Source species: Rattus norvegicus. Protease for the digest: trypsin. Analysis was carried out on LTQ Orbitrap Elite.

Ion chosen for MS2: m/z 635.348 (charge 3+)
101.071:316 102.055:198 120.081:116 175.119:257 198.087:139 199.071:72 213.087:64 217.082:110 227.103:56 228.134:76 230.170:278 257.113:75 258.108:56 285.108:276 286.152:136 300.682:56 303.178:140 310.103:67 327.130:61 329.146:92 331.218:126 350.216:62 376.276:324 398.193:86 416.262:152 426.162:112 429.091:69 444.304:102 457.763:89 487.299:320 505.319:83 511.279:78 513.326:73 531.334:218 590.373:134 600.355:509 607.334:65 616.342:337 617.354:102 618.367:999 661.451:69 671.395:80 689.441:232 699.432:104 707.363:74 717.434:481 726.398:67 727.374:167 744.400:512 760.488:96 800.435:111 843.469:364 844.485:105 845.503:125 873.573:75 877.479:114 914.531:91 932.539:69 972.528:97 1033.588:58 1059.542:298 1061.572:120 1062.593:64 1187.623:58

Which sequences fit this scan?
(tmt)-TLSSVQSEVQEALQR (0.99)

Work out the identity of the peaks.
y1 at 175.12, y2 at 303.18, y3 at 416.26, y4 at 487.30, y5 at 616.34, y6 at 744.40, y7 at 843.47, y9 at 1059.54, b1 at 331.22, b2 at 444.30, b3 at 531.33, b4 at 618.37, b5 at 717.43, b8 at 1061.57, y2-NH3 at 286.15, y6-NH3 at 727.37, b3-H2O at 513.33, b4-H2O at 600.36, a4 at 590.37, a5 at 689.44, internal SE-H2O at 199.07, internal SE at 217.08, internal VQ at 228.13, internal QE at 258.11, internal QEA at 329.15, imm. Q at 101.07, imm. E at 102.06, cleaved tag at 230.17

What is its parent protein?
Nucleoprotein TPR (Tpr, F1MA98), residues 1039 to 1053.

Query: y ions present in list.
y1, y2, y3, y4, y5, y6, y7 and y9.